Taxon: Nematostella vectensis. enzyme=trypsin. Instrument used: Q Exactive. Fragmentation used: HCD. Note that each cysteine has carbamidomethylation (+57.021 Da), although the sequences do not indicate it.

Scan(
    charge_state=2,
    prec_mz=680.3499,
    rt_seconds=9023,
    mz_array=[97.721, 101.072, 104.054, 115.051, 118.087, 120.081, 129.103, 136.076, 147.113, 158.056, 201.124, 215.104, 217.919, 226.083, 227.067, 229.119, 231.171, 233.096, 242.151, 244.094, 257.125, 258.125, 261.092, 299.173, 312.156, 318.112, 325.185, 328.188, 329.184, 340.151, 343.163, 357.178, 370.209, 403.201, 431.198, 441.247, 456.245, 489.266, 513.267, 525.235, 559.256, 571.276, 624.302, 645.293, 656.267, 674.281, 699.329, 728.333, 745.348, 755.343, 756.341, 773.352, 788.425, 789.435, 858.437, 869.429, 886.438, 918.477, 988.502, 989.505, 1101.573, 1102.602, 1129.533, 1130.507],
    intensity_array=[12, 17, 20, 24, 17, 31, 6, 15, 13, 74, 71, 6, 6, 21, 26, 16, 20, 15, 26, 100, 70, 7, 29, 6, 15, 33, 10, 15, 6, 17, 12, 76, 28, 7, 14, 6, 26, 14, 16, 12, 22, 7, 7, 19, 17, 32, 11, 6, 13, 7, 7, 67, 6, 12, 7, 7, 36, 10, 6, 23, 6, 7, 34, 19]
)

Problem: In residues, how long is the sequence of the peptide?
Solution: It contains 12 residues.

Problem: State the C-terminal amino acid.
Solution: Valine, written V.

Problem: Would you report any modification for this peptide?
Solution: No reportable modification.

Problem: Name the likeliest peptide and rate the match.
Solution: MEGLQDVIQDIV, probability 0.99

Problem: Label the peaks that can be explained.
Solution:
357.178: internal LQD
773.352: b7
886.438: b8
1129.533: b10
318.112: b3
674.281: b6
261.092: b2
456.245: y4-H2O
559.256: b5
231.171: y2
104.054: immonium M
118.087: y1
656.267: b6-H2O
101.072: immonium Q
328.188: y3-H2O
233.096: a2
431.198: b4
343.163: internal QDV
403.201: a4
755.343: b7-H2O
858.437: a8
299.173: internal GLQ

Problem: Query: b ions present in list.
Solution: b2, b3, b4, b5, b6, b7, b8 and b10.